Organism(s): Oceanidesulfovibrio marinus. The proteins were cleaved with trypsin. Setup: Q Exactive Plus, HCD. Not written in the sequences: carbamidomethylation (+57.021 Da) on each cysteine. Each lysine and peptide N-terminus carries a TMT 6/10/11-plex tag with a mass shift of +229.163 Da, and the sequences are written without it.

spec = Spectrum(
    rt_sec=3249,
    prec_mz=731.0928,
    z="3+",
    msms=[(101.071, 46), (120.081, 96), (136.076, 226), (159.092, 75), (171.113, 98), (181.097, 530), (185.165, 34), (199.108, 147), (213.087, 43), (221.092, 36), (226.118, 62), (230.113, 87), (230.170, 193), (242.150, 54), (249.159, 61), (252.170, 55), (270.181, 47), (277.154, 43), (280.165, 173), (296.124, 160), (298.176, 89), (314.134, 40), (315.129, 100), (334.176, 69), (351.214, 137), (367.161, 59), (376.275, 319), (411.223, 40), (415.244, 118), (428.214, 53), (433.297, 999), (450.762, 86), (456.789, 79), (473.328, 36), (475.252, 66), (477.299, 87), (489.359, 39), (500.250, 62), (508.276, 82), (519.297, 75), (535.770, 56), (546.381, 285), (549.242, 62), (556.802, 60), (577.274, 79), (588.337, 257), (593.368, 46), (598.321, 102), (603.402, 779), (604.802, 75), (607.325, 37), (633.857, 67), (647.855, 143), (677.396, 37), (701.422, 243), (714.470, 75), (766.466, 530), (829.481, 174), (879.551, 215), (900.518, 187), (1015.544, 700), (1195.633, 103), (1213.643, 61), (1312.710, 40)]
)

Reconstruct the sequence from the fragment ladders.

Converting the precursor at m/z 731.0928 (3+) to neutral mass gives 2190.257 Da.

The y series is read from the C-terminus and starts from water plus a proton (19.018):
y1 376.275: +357.257 = K(+229.16)
y2 433.297: +57.022 = G
y3 546.381: +113.084 = L/I
y4 603.402: +57.021 = G
y5 766.466: +163.064 = Y
y6 879.551: +113.085 = L/I
What remains between the final y ion and the whole peptide (MH+)? 1311.71 = a gap (residues unknown)

The b-ion series, read from the N-terminus, with a start of 1.007 (one proton):
b2 475.252: +474.245 = a gap that may be M + N, after taking off the terminal +229.16 (this step gives no order)
b3 588.337: +113.085 = L/I
b4 701.422: +113.085 = L/I
b5 829.481: +128.059 = Q
b6 900.518: +71.037 = A
b7 1015.544: +115.026 = D
b9 1213.643: +198.099 = a gap that may be P + T (this step gives no order)
b10 1312.710: +99.067 = V

From these steps alone: {474.245}LLQAD{198.099}VLYGLGK. L = Leu or Ile.

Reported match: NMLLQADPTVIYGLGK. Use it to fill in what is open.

Gap 474.245 -> [+229.1629]-NM (474.246)
Gap 198.099 -> PT (198.100)
The whole peptide comes to 2190.249 Da, against 2190.257 measured.

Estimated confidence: confident
Fragment assignments: 376.275 y1; 433.297 y2; 546.381 y3; 603.402 y4; 766.466 y5; 879.551 y6; 475.252 b2; 588.337 b3; 701.422 b4; 829.481 b5; 900.518 b6; 1015.544 b7; 1213.643 b9; 1312.710 b10; 1195.633 b9-H2O; 171.113 internal-GL; 181.097 internal-PT-H2O; 199.108 internal-PT; 213.087 internal-DP; 221.092 internal-YG; 242.150 internal-LQ; 249.159 internal-IY-CO; 277.154 internal-IY; 280.165 internal-PTV-H2O; 296.124 internal-DPT-H2O; 298.176 internal-PTV; 314.134 internal-DPT; 315.129 internal-QAD; 334.176 internal-IYG; 428.214 internal-LQAD; 101.071 imm. Q; 136.076 imm. Y; 230.170 cleaved tag